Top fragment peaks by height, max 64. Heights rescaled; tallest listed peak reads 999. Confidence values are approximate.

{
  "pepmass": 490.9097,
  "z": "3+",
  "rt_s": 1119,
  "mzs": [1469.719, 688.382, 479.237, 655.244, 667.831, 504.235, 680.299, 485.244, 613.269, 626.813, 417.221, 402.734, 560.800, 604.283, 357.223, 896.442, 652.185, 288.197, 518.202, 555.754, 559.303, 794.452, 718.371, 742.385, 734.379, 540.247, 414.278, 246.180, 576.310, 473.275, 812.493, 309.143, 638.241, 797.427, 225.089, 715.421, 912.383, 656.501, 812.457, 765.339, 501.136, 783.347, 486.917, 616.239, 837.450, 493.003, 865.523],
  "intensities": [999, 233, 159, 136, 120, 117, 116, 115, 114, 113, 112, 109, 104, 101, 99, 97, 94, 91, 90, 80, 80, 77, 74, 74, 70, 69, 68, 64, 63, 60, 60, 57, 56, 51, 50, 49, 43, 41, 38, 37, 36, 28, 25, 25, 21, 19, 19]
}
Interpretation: HTDWDKLEAEVK
Posterior probability: 90%
PTMs: none; Precursor mass error: -5.3 ppm; Cleavages seen: 5 of 11; Source protein: Protein SGT1 homolog (SGT1, Q5EEY5); Protein positions: 287-298; Neutral mass: 1469.707 Da
Fragment assignments:
y2	246.180
y6	688.382
y9++	559.303
b5	655.244
b6	783.347
b7	896.442
b10++	613.269
b6-H2O	765.339
b8-H2O++	504.235
b9-NH3++	540.247
b10-H2O++	604.283
p-NH3+++	485.244

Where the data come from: Taxonomy: Nicotiana benthamiana. The study searches for host protein partners of the beet necrotic yellow vein virus silencing suppressor p14 in Nicotiana benthamiana leaves. Partners were captured by anti-Flag immunoprecipitation of transiently expressed Flag-p14 (against untagged p14) and by TurboID proximity labelling of TurboID-EYFP-p14 (against TurboID-EYFP), three biological replicates per construct, followed by LC-MS/MS. Recorded for this sample: material: leaf; treatment: TurboID-EYFP-p14 (bait); extract: streptavidin enrichment of biotinylated proteins; dose: 200 µM biotin; time: 40 h post-infiltration plus 6 h biotin; method: timsTOF Pro 2, DDA. Protease used: trypsin.